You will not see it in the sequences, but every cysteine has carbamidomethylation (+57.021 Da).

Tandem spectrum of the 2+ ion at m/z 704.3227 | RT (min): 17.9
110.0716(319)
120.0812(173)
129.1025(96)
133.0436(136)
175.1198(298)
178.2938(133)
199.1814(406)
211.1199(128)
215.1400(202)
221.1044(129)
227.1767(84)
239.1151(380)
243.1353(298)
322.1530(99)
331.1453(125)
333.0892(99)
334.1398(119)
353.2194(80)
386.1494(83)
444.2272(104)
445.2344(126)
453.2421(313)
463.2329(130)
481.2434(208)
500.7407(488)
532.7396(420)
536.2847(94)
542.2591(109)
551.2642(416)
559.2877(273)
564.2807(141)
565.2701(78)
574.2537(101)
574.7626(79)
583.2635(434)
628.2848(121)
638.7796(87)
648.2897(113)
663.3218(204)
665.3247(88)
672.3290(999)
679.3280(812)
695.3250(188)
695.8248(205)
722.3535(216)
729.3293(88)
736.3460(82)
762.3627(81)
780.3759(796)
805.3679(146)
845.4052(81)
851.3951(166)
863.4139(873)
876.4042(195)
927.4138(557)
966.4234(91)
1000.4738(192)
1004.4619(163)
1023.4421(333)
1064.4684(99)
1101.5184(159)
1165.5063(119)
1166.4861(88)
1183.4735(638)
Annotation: 175.1198 [y1+], 679.3280 [y5+], 780.3759 [y6+], 927.4138 [y7+], 1064.4684 [y8+], 532.7396 [y8++], 583.2635 [y9++], 243.1353 [b2+], 481.2434 [b4+], 628.2848 [b5+], 729.3293 [b6+], 762.3627 [y6-H2O+], 863.4139 [y7-CH4SO+], 1000.4738 [y8-CH4SO+], 500.7407 [y8-CH4SO++], 1101.5184 [y9-CH4SO+], 551.2642 [y9-CH4SO++], 574.2537 [y9-H2O++], 638.7796 [y10-H2O++], 463.2329 [b4-H2O+], 564.2807 [b5-CH4SO+], 665.3247 [b6-CH4SO+], 215.1400 [a2+], 672.3290 [p-CH4SO++], 695.3250 [p-H2O++], 386.1494 [internal THM[+15.9949]], 110.0716 [immonium H], 120.0812 [immonium F], 695.8248 [p-H2O++ 13C]
What it could be:
1) LETHM[+15.9949]TPEMFR: 99%
Modifications: oxidation on M5 | Theoretical neutral mass: 1406.6323 Da | Error: -1.0 ppm | Explained intensity: 61% | Order not fixed by the main ion series: L1-E2, P7-F10

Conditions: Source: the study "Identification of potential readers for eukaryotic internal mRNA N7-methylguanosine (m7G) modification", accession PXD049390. Sample from Homo sapiens. Sample details: strain: HepG2; material: cell lysate; extract: biotinylated RNA probe streptavidin pull-down; fraction: gel band 04. Peptides were generated by digestion with trypsin. The peptides were measured on Orbitrap Fusion Lumos.